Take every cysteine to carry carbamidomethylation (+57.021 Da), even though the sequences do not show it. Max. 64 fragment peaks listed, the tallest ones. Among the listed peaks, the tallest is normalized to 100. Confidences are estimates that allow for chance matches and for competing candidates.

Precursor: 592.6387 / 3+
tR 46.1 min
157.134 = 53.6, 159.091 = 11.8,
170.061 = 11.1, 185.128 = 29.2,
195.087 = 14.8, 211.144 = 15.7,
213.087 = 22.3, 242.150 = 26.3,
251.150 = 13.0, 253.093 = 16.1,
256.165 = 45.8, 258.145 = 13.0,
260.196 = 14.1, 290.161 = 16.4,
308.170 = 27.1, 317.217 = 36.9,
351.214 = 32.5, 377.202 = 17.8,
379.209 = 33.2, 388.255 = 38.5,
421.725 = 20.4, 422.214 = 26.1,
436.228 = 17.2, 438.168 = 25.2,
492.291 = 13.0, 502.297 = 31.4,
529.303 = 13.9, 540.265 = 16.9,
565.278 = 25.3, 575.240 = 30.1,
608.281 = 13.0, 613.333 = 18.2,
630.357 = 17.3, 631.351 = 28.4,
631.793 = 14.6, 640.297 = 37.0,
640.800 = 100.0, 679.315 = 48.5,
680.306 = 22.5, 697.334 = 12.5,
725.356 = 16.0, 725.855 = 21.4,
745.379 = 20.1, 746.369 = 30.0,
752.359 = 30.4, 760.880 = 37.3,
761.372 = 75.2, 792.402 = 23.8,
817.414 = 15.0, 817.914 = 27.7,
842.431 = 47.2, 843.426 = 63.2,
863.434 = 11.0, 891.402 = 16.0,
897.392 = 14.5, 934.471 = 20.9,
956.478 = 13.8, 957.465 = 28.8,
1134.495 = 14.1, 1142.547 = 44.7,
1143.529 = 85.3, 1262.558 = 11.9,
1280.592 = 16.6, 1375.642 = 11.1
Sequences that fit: {"AAIAGLHGENPDQNAGIK": 0.99}
Precursor mass error: -1.1 ppm
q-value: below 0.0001
Protein match: Chaperonin GroEL (groEL, Q1LQS4)
Residues: 424-441
Taxon: Cupriavidus metallidurans
Residues whose order the peaks leave open: G5-L6, G8-E9, I17-K18
Ion assignments: 260.196 -> y2 | 317.217 -> y3 | 388.255 -> y4 | 502.297 -> y5 | 630.357 -> y6 | 745.379 -> y7 | 842.431 -> y8 | 421.725 -> y8(2+) | 956.478 -> y9 | 1142.547 -> y11 | 640.297 -> y12(2+) | 725.356 -> y14(2+) | 760.880 -> y15(2+) | 817.414 -> y16(2+) | 256.165 -> b3 | 934.471 -> b10 | 613.333 -> y6-17 | 1262.558 -> y12-17 | 631.793 -> y12-17(2+) | 1375.642 -> y13-17 | 752.359 -> y15-17(2+) | 242.150 -> int. IAG | 308.170 -> int. GLH | 379.209 -> int. AGLH | 725.855 -> y14(2+) isotope | 817.914 -> y16(2+) isotope

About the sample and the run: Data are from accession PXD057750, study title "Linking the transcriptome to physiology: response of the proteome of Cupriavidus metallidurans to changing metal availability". Derived from Cupriavidus metallidurans CH34. Experimental condition: medium: Tris-buffered mineral salt medium with sodium gluconate. The protease here was trypsin. Mass spectrometer: Orbitrap Exploris 480. Fragmentation method: HCD.